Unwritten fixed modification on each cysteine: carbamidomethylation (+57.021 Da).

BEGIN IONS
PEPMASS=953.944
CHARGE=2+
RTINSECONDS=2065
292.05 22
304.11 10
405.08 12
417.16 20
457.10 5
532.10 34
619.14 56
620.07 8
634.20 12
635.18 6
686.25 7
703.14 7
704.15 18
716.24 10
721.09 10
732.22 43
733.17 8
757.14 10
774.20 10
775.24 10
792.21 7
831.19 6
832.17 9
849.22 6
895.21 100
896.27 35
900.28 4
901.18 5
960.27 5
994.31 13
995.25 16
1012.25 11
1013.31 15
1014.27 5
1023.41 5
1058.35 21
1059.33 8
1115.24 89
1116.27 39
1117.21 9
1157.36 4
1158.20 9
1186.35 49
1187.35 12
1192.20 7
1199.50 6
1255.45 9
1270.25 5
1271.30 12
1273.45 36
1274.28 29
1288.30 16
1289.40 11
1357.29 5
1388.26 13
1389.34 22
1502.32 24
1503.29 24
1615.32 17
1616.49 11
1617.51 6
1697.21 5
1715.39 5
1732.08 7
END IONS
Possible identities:
1. YQLNDSAGYYLSDLER 99%
Mods: none
Chemical formula: C84H123N21O30
Protein's organism: Mus musculus
Observed mass: 1905.873 Da
Termini: one end was not made by the enzyme
Residues whose order the peaks leave open: Y1-Q2, E15-R16
Assigned peaks: 292.05 = b2; 304.11 = y2; 405.08 = b3; 417.16 = y3; 532.10 = y4; 619.14 = y5; 620.07 = y5 13C; 634.20 = b5; 635.18 = b5 13C; 703.14 = b6-H2O; 704.15 = b6-NH3; 721.09 = b6; 732.22 = y6; 733.17 = y6 13C; 774.20 = b7-H2O; 792.21 = b7; 831.19 = b8-H2O; 832.17 = b8-NH3; 849.22 = b8; 895.21 = y7; 896.27 = y7 13C; 994.31 = b9-H2O; 995.25 = b9-NH3; 1012.25 = b9; 1058.35 = y8; 1059.33 = y8 13C; 1115.24 = y9; 1116.27 = y9 13C; 1157.36 = b10-H2O; 1158.20 = b10-NH3; 1186.35 = y10; 1187.35 = y10 13C; 1255.45 = y11-H2O; 1270.25 = b11-H2O; 1271.30 = b11-NH3; 1273.45 = y11; 1274.28 = y11 13C; 1288.30 = b11; 1289.40 = b11 13C; 1357.29 = b12-H2O; 1388.26 = y12; 1502.32 = y13; 1503.29 = y13 13C; 1715.39 = b15-NH3

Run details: The sample was prepared from Mus musculus. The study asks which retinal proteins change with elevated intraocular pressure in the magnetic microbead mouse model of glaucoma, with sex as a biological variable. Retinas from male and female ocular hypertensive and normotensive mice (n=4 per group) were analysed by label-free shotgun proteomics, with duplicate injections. Digestion: trypsin. Mass spectrometer used: LTQ Orbitrap Velos. Fragment tolerance: 0.5 m/z.